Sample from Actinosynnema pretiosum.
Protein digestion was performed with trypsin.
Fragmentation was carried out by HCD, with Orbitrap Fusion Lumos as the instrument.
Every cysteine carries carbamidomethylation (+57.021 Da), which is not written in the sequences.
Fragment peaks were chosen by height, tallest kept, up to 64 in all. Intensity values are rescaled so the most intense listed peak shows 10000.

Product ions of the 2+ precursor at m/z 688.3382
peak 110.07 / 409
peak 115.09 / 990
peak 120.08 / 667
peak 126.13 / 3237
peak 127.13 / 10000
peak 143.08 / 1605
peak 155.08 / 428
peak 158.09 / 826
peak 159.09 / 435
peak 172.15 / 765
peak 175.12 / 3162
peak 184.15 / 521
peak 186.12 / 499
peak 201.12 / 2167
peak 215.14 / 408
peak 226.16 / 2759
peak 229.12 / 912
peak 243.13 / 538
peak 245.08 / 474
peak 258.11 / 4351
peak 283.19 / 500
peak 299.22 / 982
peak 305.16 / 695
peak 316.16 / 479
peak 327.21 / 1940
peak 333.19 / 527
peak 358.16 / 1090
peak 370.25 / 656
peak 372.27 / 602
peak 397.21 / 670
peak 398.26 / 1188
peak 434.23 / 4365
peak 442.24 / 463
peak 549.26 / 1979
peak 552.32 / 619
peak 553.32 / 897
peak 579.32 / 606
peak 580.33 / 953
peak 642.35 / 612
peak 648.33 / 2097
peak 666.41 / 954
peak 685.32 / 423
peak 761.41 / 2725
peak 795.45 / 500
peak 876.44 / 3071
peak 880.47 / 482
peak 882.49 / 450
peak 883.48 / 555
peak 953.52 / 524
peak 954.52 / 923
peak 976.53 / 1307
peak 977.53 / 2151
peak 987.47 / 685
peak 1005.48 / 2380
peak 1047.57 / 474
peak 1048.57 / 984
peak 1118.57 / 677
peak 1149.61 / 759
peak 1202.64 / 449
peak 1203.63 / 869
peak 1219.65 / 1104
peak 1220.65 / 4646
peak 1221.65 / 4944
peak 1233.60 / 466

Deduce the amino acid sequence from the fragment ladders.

The precursor sits at m/z 688.3382 with charge 2+, so the neutral mass is 1374.662 Da.

y-ion series, C-terminus onward, starting at 19.018 (water plus a proton):
y1 175.12: +156.10 = R
y3 333.19: +158.07 = a gap (could be A + S, or G + T, in either order)
y4 434.23: +101.04 = T
y5 549.26: +115.03 = D
y6 648.33: +99.07 = V
y7 761.41: +113.08 = L/I
y8 876.44: +115.03 = D
y9 1005.48: +129.04 = E
y10 1118.57: +113.09 = L/I
y11 1233.60: +115.03 = D
Step from the final y ion to the whole peptide (MH+): 142.07 = maybe A + A

From the N-terminus, the b series, with one proton (1.007) as its origin:
b2 143.08: +142.07 = maybe A + A
b3 258.11: +115.03 = D

Partial sequence: [142.07]DLEDLVDT[158.07]R. Each L may be isoleucine.

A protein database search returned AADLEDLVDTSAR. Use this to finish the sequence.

142.07 = AA (calculated 142.074)
158.07 = SA (calculated 158.069)
Total: 1374.663 Da calculated, 1374.662 Da from the precursor.

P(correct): 0.99
Fragment ions:
- y1 +R, 175.12
- y3 +SA, 333.19
- y4 +T, 434.23
- y5 +D, 549.26
- y6 +V, 648.33
- y7 +L, 761.41
- y8 +D, 876.44
- y9 +E, 1005.48
- y10 +L, 1118.57
- y11 +D, 1233.60
- b2 +AA, 143.08
- b3 +D, 258.11
- y1-NH3, 158.09
- y3-NH3, 316.16
- y9-H2O, 987.47
- a2, 115.09
- int DLE, 358.16